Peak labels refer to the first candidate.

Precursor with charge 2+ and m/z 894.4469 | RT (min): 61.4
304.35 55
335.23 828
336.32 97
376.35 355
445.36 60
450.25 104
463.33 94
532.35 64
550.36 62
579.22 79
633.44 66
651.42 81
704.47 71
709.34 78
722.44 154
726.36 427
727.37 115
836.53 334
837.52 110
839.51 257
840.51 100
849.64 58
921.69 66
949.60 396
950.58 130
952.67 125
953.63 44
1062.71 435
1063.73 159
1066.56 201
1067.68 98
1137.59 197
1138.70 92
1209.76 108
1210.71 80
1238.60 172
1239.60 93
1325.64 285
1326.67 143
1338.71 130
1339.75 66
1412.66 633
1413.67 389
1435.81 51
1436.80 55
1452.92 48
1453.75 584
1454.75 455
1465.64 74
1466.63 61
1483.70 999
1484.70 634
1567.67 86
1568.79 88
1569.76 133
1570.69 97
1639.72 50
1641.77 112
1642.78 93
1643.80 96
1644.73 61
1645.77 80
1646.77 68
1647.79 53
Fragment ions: 335.23 [y2] | 450.25 [y3] | 579.22 [y4] | 726.36 [y5] | 839.51 [y6] | 952.67 [y7] | 1066.56 [y8] | 1137.59 [y9] | 1238.60 [y10] | 1325.64 [y11] | 1412.66 [y12] | 376.35 [b1] | 463.33 [b2] | 550.36 [b3] | 651.42 [b4] | 722.44 [b5] | 836.53 [b6] | 949.60 [b7] | 1062.71 [b8] | 1209.76 [b9] | 1338.71 [b10] | 1453.75 [b11] | 709.34 [y5-NH3] | 445.36 [b2-H2O] | 532.35 [b3-H2O] | 633.44 [b4-H2O] | 704.47 [b5-H2O] | 1435.81 [b11-H2O] | 1436.80 [b11-NH3] | 921.69 [a7] | 727.37 [y5 M+1] | 837.52 [b6 M+1] | 840.51 [y6 M+1] | 950.58 [b7 M+1] | 953.63 [y7 M+1] | 1063.73 [b8 M+1] | 1067.68 [y8 M+1] | 1138.70 [y9 M+1] | 1210.71 [b9 M+1] | 1239.60 [y10 M+1] | 1326.67 [y11 M+1] | 1339.75 [b10 M+1] | 1413.67 [y12 M+1] | 1454.75 [b11 M+1]
Plausible peptides:
#1 (itraq8)-ASSTANLIFEDC(cam)R (confidence 0.99)
Molecular formula: C68[13C]7H122N21[15N]O26S
Explained intensity: 74%
Cleavages seen: 11 of 12
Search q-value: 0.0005
Protein: Short-chain specific acyl-CoA dehydrogenase, mitochondrial (Acads, P15651)
Order not fixed by the main ion series: C12-R13

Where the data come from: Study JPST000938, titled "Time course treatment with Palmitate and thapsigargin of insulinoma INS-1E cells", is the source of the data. The sample under study is from Rattus rattus. Conditions of this sample: material: INS-1E insulinoma cells; strain: INS-1E. Proteins were cut into peptides with trypsin. Instrument used: LTQ Orbitrap Velos. Fragmentation used: CID. Expect fragment mass errors of up to 0.5 m/z.